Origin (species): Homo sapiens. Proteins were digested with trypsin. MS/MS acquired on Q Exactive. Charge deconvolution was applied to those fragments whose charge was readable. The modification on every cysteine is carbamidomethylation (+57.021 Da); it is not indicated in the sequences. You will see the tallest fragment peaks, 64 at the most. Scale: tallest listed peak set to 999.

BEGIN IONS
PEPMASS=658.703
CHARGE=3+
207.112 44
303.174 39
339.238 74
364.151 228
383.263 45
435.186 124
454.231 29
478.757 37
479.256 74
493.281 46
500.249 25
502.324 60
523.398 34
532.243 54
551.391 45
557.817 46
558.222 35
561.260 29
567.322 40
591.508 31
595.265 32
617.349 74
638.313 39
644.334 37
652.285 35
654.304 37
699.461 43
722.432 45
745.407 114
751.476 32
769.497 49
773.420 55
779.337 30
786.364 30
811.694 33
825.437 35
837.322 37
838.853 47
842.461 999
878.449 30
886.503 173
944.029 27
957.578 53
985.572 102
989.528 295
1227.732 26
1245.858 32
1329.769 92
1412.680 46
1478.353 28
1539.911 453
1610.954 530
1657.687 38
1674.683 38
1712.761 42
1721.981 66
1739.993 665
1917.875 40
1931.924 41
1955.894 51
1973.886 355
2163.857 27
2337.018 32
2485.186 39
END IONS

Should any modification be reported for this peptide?
No reportable modification.

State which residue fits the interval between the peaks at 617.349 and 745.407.
Here the gap is 128.058, a match for glutamine (Q) with its residue mass of 128.059.

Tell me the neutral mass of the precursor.
The value is 1973.087 Da, the product of (m/z − 1.00728) and 3.

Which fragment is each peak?
a2 at 207.112, internal-PIK at 339.238, b3 at 364.151, b4 at 435.186, internal-PQDL at 454.231, y4 at 502.324, b5 at 532.243, internal-PIKLV at 551.391, b10-H2O^2+ at 557.817, y5 at 617.349, y6 at 745.407, b7 at 773.420, y7-NH3 at 825.437, y7 at 842.461, b8 at 886.503, y16^2+ at 944.029, a9 at 957.578, b9 at 985.572, y8 at 989.528, y11 at 1329.769, y13 at 1539.911, y14 at 1610.954, y15-H2O at 1721.981, y15 at 1739.993

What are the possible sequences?
1) SFEAPIKLVFPQDLLEK (99%)

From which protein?
Signal peptide peptidase (HM13, Q8TCT9), residues 235 to 251.